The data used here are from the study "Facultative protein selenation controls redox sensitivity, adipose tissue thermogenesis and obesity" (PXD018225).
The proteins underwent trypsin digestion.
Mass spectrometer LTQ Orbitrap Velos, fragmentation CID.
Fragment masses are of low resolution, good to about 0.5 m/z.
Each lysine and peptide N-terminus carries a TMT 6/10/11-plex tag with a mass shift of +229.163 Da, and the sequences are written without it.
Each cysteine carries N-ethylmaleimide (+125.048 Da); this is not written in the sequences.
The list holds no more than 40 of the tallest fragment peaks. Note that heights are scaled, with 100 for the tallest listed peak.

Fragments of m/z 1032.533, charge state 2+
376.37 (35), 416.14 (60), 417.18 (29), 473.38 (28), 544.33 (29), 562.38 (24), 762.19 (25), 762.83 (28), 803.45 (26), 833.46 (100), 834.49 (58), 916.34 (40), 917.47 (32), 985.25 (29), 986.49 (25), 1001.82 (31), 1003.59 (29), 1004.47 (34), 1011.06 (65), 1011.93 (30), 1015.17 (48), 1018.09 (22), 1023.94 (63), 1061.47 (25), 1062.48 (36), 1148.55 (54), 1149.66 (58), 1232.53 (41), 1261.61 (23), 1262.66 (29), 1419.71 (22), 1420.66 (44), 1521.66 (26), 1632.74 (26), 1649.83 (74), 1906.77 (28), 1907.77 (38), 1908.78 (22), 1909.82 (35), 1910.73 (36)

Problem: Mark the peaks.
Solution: 376.37: y1, 562.38: y2, 833.46: y5, 1061.47: y6, 1148.55: y7, 1261.61: y8, 1419.71: y10, 416.14: b2, 544.33: b3, 803.45: b6, 916.34: b7, 1003.59: b8, 1023.94: precursor-H2O++, 834.49: y5 isotope

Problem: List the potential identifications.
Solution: ADQTGTLSCPSSWK
Posterior probability: 99%

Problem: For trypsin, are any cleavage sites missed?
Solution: None present.